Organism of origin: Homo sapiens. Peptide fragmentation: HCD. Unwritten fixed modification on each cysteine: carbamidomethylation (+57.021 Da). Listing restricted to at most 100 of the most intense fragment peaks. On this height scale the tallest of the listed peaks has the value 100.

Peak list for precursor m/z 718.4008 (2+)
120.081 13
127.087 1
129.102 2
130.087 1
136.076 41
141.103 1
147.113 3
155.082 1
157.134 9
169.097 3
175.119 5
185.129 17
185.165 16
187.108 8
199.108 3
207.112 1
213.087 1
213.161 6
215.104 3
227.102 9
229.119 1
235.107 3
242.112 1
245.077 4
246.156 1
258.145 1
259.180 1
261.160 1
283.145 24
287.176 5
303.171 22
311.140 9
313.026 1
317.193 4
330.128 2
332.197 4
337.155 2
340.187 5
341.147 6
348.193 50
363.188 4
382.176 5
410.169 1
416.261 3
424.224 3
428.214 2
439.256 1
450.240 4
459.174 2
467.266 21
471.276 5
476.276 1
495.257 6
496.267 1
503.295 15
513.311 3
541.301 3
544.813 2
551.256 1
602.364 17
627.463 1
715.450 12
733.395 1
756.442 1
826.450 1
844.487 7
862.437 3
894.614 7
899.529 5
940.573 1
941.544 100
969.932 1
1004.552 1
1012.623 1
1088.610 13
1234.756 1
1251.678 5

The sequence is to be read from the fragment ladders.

At charge 2+, a precursor m/z of 718.4008 gives a neutral mass of 1434.787 Da.

For the y series, read from the C-terminus and start from water plus a proton (19.018):
y1 175.119: +156.101 = R
y2 246.156: +71.037 = A
y3 317.193: +71.037 = A
y4 416.261: +99.068 = V
y5 503.295: +87.034 = S
y6 602.364: +99.069 = V
y7 715.450: +113.086 = L/I
y8 844.487: +129.037 = tentatively E
y9 941.544: +97.057 = P
y10 1088.610: +147.066 = F
y11 1251.678: +163.068 = Y
Step from the final y ion to the whole peptide (MH+): 184.12 = possibly A + L/I (order not shown)

From a start of one proton (1.007), the b ions read from the N-terminal end:
b2 185.129: +184.122 = possibly A + L/I (order not shown)
b3 348.193: +163.064 = Y
b4 495.257: +147.064 = F

So far the sequence reads <184.122>YFP<129.037>LVSVAAR, with masses in place of the unread parts. Any L could be I.

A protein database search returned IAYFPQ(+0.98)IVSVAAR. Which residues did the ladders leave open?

IA accounts for the 184.122 gap (calc. 184.121).
Q(+0.98) accounts for the 129.037 gap (calc. 129.043).
Calculated mass 1434.787 Da; observed 1434.787 Da.

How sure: 0.99
Annotation: 120.081 [immonium F]; 136.076 [immonium Y]; 157.134 [a2]; 169.097 [VS-H2O internal]; 175.119 [y1]; 185.129 [b2]; 185.165 [IV-CO internal]; 187.108 [VS internal]; 199.108 [PQ(+0.98)-CO internal]; 207.112 [AY-CO internal]; 213.161 [IV internal]; 227.102 [PQ(+0.98) internal]; 235.107 [AY internal]; 246.156 [y2]; 258.145 [SVA internal]; 283.145 [YF-CO internal]; 311.140 [YF internal]; 317.193 [y3]; 340.187 [PQ(+0.98)I internal]; 348.193 [b3]; 382.176 [AYF internal]; 416.261 [y4]; 439.256 [PQ(+0.98)IV internal]; 467.266 [a4]; 471.276 [y9++]; 495.257 [b4]; 503.295 [y5]; 544.813 [y10++]; 602.364 [y6]; 715.450 [y7]; 844.487 [y8]; 941.544 [y9]; 1088.610 [y10]; 1251.678 [y11]